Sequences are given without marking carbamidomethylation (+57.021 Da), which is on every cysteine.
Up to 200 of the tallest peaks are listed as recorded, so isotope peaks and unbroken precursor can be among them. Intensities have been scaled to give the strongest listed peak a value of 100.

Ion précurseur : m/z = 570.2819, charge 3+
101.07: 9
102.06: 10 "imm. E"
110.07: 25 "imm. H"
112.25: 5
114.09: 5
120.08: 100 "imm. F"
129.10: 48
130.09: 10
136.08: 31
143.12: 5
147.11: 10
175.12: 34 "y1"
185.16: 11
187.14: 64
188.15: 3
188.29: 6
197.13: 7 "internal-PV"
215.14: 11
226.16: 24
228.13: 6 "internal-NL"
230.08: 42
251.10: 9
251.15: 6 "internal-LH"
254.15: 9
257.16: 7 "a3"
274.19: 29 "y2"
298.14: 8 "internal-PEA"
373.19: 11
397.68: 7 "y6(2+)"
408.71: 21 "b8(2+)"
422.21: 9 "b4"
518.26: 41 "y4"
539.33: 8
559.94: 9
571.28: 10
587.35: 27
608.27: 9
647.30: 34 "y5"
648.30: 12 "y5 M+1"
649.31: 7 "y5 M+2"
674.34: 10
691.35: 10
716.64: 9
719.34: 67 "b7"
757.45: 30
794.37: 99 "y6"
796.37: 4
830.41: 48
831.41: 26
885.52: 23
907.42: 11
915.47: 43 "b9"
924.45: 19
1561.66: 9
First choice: GNLHPEAPVFEDEVR (confident, 99%)
Formula: C75H113N21O25
Monoisotopic mass: 1707.8216 Da
Taxon: Drosophila melanogaster
Precursor neutral mass: 1707.824 Da

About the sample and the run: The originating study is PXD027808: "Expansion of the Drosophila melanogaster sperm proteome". The sample analysed here came from Drosophila melanogaster. The sample: strain: w1118; material: sperm from seminal vesicles; time: 7 days old; medium: cornmeal medium. Proteins were cut into peptides with trypsin. Instrument = Q Exactive.